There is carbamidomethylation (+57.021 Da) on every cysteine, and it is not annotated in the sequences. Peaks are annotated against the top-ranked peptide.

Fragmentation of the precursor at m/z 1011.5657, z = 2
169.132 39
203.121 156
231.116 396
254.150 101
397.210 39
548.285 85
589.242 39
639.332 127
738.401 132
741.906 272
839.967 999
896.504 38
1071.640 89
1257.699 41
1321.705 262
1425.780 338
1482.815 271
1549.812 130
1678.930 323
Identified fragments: 203.12 is a2, 231.12 is b2, 254.15 is internal PVG, 741.91 is y14^2+, 839.97 is y16^2+, 896.50 is y17^2+, 1071.64 is y9, 1257.70 is y11, 1425.78 is y13, 1482.82 is y14, 1678.93 is y16
ID: MVIPVGPAGEAQQLMLIVR (90%)
Elemental formula: C90H156N24O24S2
Calculated mass: 2021.1166 Da

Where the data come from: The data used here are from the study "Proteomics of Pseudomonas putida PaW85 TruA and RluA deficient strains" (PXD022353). Taxon: Pseudomonas putida KT2440. Conditions of this sample: strain: PaW85 (KT2440 isogenic); material: whole cells; genotype: wild type; medium: M9 glucose + casamino acids; time: mid-log phase. Protease for the digest: trypsin. Measurements were performed with LTQ Orbitrap XL as the instrument.